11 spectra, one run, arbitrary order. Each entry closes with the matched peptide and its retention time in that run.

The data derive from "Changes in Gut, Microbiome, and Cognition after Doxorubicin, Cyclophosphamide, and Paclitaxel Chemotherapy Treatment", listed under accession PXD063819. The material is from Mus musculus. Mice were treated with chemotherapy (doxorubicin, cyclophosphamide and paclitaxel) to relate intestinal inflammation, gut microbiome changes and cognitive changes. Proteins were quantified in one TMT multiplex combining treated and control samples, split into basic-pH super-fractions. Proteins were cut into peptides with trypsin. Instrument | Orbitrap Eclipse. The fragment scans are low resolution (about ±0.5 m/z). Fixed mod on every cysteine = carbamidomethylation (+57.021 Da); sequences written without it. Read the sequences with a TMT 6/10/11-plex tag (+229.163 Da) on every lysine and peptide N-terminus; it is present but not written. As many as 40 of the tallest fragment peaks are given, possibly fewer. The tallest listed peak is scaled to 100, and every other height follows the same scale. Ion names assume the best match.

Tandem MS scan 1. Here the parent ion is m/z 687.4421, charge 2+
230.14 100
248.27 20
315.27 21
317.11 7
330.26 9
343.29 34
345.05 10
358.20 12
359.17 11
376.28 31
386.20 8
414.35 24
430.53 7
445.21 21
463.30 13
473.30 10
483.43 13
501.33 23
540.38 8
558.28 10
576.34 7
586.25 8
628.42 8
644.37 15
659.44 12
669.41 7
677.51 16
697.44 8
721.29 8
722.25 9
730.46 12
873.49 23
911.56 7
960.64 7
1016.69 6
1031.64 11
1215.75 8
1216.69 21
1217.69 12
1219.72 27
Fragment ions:
376.28,y1 +K
463.30,y2 +S
576.34,y3 +L
677.51,y4 +T
873.49,y6 +PV
960.64,y7 +S
1031.64,y8 +A
343.29,b1 +L
414.35,b2 +A
501.33,b3 +S
697.44,b5 +PV
911.56,b7 +TL
358.20,y1-18
445.21,y2-18
659.44,y4-18
330.26,y4-18(2+)
483.43,b3-18
315.27,a1
386.20,a2
473.30,a3
669.41,a5
ID: LASPVTLSK, 99%
RT: 35.8 min

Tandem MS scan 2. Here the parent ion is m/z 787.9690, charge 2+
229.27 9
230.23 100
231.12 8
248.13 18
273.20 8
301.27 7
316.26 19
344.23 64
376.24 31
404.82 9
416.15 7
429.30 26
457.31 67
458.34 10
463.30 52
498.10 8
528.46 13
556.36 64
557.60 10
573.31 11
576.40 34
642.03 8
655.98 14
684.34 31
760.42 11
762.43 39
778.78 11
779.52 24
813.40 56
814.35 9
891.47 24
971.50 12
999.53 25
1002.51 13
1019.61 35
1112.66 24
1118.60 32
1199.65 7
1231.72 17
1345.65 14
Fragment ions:
376.24,y1 +K
463.30,y2 +S
576.40,y3 +L
762.43,y4 +W
891.47,y5 +E
1019.61,y6 +Q
1118.60,y7 +V
1231.72,y8 +L
344.23,b1 +N
457.31,b2 +L
556.36,b3 +V
684.34,b4 +Q
813.40,b5 +E
999.53,b6 +W
1112.66,b7 +L
1199.65,b8 +S
1002.51,y6-17
316.26,a1
429.30,a2
528.46,a3
971.50,a6
778.78,p-18(2+)
458.34,b2 iso1
814.35,b5 iso1
ID: NLVQEWLSK, 99%
RT: 56.6 min

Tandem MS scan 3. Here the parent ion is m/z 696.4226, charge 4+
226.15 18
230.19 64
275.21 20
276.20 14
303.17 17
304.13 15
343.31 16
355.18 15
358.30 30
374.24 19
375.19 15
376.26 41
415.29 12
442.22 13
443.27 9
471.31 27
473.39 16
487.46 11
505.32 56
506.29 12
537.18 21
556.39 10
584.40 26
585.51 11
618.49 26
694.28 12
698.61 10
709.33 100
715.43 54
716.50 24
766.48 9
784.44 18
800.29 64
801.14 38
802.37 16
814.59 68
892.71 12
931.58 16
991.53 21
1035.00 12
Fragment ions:
376.26,y1 +K
505.32,y2 +E
618.49,y3 +I
715.43,y4 +P
343.31,b1 +I
471.31,b2 +Q
584.40,b3 +I
709.33,b9(2+)
766.48,b5-18
556.39,a3
358.30,y1-18 or y4(2+)
784.44,b5 or y5-18
931.58,b6 or y6
506.29,y2 iso1
585.51,b3 iso1
716.50,y4 iso1
ID: IQILSFAGKPLPQESPIEK, 99%
RT: 52.4 min

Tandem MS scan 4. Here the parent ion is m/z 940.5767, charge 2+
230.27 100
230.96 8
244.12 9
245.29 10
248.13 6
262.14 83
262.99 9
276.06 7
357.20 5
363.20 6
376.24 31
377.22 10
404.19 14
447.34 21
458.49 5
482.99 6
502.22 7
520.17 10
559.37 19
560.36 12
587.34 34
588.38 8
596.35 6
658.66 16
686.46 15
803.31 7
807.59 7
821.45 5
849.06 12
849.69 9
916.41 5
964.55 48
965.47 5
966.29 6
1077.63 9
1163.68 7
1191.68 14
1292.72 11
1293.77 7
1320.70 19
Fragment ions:
376.24,y1 +K
447.34,y2 +A
560.36,y3 +I
803.31,y5 +NE
916.41,y6 +L
587.34,b1 +K
686.46,b2 +V
849.69,b3 +Y
964.55,b4 +D
1077.63,b5 +L
1191.68,b6 +N
596.35,b6(2+)
1320.70,b7 +E
559.37,a1
821.45,a3
1163.68,a6
1292.72,a7
377.22,y1 iso1
588.38,b1 iso1
965.47,b4 iso1
ID: KVYDLNEIAK, 99%
RT: 34.2 min

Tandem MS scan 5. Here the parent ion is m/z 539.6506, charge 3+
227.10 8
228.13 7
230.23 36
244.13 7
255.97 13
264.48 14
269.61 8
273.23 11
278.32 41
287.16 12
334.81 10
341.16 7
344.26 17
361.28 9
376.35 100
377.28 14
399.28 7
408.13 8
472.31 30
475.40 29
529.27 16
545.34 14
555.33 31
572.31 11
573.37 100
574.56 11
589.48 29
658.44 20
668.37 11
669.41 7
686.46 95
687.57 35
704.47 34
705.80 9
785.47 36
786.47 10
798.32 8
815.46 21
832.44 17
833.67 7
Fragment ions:
376.35,y1 +K
475.40,y2 +V
589.48,y3 +N
704.47,y4 +D
832.44,y5 +Q
344.26,b1 +N
472.31,b2 +Q
287.16,b3(2+) +T
686.46,b4 +L
785.47,b5 +V
815.46,y5-17
555.33,b3-18
668.37,b4-18
545.34,a3
658.44,a4
573.37,b3 or y8(2+)
377.28,y1 iso1
687.57,b4 iso1
786.47,b5 iso1
ID: NQTLVQDNVK, 99%
RT: 24.2 min

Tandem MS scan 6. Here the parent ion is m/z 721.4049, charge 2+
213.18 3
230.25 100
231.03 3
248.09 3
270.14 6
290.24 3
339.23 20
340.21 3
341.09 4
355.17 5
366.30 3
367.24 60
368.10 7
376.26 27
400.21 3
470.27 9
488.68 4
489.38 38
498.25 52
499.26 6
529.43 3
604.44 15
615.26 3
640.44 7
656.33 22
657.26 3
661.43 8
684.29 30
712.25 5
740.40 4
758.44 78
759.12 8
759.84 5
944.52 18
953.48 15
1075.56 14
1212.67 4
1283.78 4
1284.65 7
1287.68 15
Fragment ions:
376.26,y1 +K
489.38,y2 +I
604.44,y3 +D
661.43,y4 +G
758.44,y5 +P
944.52,y6 +W
1075.56,y7 +M
367.24,b1 +H
498.25,b2 +M
684.29,b3 +W
953.48,b6 +PGD
740.40,y5-18
529.43,y7-18(2+)
339.23,a1
470.27,a2
656.33,a3
368.10,b1 iso1
499.26,b2 iso1
ID: HMWPGDIK, 99%
RT: 30.3 min

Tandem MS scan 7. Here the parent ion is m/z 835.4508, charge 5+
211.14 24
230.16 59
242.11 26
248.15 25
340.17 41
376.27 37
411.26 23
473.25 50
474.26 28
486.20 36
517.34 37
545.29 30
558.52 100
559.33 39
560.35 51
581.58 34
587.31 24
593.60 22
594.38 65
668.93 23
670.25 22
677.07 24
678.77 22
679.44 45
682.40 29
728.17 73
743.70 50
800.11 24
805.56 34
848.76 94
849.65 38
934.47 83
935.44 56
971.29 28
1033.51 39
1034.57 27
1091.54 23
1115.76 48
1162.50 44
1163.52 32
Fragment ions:
376.27,y1 +K
560.35,y3 +PS
1115.76,y6 +PTK
558.52,y6(2+)
743.70,y10(2+)
800.11,y11(2+) +L
848.76,y12(2+) +P
1091.54,y17(2+)
728.17,y17(3+)
545.29,b3 +EEG
934.47,b6 +PYE
1033.51,b7 +V
1162.50,b8 +E
517.34,a3
935.44,b6 iso1
1034.57,b7 iso1
1163.52,b8 iso1
ID: EEGPYEVEVTYDGVPVPGSPFPLEAVAPTKPSK, 99%
RT: 56.9 min

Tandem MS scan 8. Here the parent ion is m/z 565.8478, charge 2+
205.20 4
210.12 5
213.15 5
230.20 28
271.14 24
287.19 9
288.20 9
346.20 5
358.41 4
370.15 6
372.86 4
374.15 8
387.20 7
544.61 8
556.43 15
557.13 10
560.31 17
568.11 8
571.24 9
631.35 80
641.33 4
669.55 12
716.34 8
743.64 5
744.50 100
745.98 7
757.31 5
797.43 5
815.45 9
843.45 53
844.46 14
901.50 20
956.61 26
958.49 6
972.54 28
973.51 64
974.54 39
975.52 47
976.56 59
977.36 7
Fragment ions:
288.20,y2 +LR
387.20,y3 +V
844.46,y7
287.19,b1 +G
374.15,b2 +S
560.31,b3 +W
631.35,b4 +A
744.50,b5 +L
843.45,b6 +V
956.61,b7 +L
271.14,y2-17
370.15,y3-17
346.20,a2
716.34,a5
815.45,a6
557.13,p-18(2+)
ID: GSWALVLR, 99%
RT: 43.1 min

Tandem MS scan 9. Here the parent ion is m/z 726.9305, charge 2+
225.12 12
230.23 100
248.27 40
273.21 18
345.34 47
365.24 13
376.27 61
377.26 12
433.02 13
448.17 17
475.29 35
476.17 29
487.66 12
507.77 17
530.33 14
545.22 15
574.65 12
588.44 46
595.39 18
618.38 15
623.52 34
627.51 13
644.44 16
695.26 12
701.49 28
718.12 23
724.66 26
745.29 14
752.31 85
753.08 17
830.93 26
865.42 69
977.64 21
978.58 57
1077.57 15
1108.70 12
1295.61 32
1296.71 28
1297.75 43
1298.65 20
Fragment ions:
376.27,y1 +K
475.29,y2 +V
588.44,y3 +L
701.49,y4 +I
977.64,y6 +FE
1108.70,y7 +M
345.34,b1 +D
623.52,b3 +MF
752.31,b4 +E
865.42,b5 +I
978.58,b6 +L
1077.57,b7 +V
448.17,a2
595.39,a3
718.12,p-18(2+)
377.26,y1 iso1
ID: DMFEILVK, 99%
RT: 56.0 min

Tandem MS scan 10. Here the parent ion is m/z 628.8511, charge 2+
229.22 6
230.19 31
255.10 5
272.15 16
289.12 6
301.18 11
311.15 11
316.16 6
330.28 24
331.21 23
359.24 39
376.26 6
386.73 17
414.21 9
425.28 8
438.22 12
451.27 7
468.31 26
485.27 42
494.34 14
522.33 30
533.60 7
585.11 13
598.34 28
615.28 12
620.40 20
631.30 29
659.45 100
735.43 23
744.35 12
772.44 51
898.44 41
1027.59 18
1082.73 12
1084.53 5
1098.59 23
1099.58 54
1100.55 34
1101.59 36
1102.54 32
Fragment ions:
289.12,y2 +NR
485.27,y4 +PV
598.34,y5 +L
735.43,y6 +H
898.44,y7 +Y
359.24,b1 +E
522.33,b2 +Y
659.45,b3 +H
772.44,b4 +L
386.73,b4(2+)
1082.73,b7 +PVN
272.15,y2-17
468.31,y4-17
494.34,a2
631.30,a3
ID: EYHLPVNR, 99%
RT: 19.7 min

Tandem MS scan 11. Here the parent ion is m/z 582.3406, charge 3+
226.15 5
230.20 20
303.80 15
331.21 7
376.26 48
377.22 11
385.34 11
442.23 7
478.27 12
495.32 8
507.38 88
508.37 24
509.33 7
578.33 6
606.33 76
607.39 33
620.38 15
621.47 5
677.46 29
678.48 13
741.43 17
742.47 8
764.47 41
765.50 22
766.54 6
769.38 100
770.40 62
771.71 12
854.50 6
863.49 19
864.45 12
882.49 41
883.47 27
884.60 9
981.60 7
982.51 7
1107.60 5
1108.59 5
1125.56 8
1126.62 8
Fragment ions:
376.26,y1 +K
507.38,y2 +M
620.38,y3 +I
677.46,y4 +G
764.47,y5 +S
863.49,y6 +V
331.21,b1 +T
478.27,b2 +F
606.33,b3 +Q
303.80,b3(2+)
769.38,b4 +Y
385.34,b4(2+)
882.49,b5 +I
442.23,b5(2+)
981.60,b6 +V
1125.56,b8 +SG
1107.60,b8-18
578.33,a3
741.43,a4
854.50,a5
377.22,y1 iso1
508.37,y2 iso1
607.39,b3 iso1
621.47,y3 iso1
678.48,y4 iso1
765.50,y5 iso1
770.40,b4 iso1
864.45,y6 iso1
883.47,b5 iso1
ID: TFQYIVSGIMK, 99%
RT: 56.4 min